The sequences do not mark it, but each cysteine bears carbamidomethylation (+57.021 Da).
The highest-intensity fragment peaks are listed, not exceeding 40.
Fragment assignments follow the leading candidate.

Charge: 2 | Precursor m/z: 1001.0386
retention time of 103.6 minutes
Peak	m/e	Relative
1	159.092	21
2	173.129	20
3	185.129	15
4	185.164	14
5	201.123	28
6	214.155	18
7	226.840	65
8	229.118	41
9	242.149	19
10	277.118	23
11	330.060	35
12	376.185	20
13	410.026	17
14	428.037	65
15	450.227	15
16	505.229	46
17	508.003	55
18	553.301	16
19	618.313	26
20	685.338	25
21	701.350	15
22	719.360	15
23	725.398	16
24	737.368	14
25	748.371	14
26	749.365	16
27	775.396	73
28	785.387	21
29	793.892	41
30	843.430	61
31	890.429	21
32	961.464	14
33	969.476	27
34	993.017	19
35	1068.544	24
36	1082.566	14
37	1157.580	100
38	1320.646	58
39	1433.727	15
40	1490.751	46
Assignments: y2-H2O+ = 185.129 | a2+ = 201.123 | b2+ = 229.118 | b3+ = 376.185 | b4+ = 505.229 | b5+ = 618.313 | b14++ = 701.350 | b6+ = 719.360 | b16-NH3++ = 785.387 | b16++ = 793.892 | b17++ = 843.430 | b8+ = 890.429 | b9+ = 961.464
Top candidate: VEFEITNGAKGPSAANVIAL
Assignment confidence: 99%
Mods: none
Theoretical neutral mass: 2000.0579 Da
Precursor mass error: +2.4 ppm
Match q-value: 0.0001
Taxon: Escherichia coli
Observed mass: 2000.063 Da

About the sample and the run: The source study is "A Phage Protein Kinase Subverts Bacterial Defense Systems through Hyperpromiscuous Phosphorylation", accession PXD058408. Sample: Escherichia coli. Sample conditions: material: cells. For digestion, trypsin was used. Dissociation method: HCD.